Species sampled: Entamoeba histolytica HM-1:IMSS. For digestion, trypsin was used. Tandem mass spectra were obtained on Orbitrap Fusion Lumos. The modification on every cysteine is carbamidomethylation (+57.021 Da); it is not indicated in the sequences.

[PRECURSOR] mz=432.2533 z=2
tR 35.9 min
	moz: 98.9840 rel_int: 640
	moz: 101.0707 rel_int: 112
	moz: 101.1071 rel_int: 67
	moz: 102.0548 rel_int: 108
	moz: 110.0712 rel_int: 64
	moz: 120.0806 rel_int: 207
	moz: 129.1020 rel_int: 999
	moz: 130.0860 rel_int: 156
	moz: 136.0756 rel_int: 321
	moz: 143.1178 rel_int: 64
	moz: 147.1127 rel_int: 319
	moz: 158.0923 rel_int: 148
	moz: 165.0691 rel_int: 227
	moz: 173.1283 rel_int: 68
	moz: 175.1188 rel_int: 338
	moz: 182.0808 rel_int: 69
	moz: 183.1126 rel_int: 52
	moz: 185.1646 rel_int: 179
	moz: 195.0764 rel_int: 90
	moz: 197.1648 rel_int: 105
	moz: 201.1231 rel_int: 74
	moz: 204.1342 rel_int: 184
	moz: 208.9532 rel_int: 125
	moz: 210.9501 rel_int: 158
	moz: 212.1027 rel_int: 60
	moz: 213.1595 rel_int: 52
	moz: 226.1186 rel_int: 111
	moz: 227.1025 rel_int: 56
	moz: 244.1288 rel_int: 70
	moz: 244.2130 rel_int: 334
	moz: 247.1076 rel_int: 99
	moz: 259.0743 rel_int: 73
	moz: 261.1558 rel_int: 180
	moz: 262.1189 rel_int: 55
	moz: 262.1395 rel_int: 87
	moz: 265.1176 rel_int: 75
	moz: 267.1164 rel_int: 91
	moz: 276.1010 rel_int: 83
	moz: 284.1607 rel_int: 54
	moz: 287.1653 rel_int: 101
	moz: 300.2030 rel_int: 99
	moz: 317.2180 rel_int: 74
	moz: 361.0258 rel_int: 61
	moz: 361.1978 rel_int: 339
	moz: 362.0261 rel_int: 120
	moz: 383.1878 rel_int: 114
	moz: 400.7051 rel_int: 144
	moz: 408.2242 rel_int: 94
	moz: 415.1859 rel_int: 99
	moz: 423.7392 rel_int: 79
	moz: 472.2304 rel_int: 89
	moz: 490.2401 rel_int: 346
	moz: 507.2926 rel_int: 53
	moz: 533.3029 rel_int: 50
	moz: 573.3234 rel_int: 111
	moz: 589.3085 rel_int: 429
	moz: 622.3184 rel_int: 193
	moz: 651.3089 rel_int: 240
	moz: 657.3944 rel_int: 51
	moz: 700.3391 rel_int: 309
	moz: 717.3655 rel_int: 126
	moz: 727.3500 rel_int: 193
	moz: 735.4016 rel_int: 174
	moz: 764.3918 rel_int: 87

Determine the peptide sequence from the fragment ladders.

Neutral mass 862.492 Da (precursor m/z 432.2533, 2+).

Reading the y ions from the C-terminus, with water plus a proton (19.018) as the start:
y1 147.1127: +128.0949 = K
y2 261.1558: +114.0431 = N
y3 408.2242: +147.0684 = F
y4 507.2926: +99.0684 = V
y5 622.3184: +115.0258 = D
y6 735.4016: +113.0832 = L/I
The whole peptide (MH+) lies 128.10 above the last y ion, matching K

Matched to KIDVFNK, 862.491 Da calc. The mass differences alone cannot distinguish L from I.

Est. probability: 99%
Peak identities: 147.1127 y1, 261.1558 y2, 408.2242 y3, 507.2926 y4, 622.3184 y5, 735.4016 y6, 129.1020 y1-18, 130.0860 y1-17, 244.1288 y2-17, 101.1071 a1, 423.7392 prec-17^2+, 120.0806 immonium F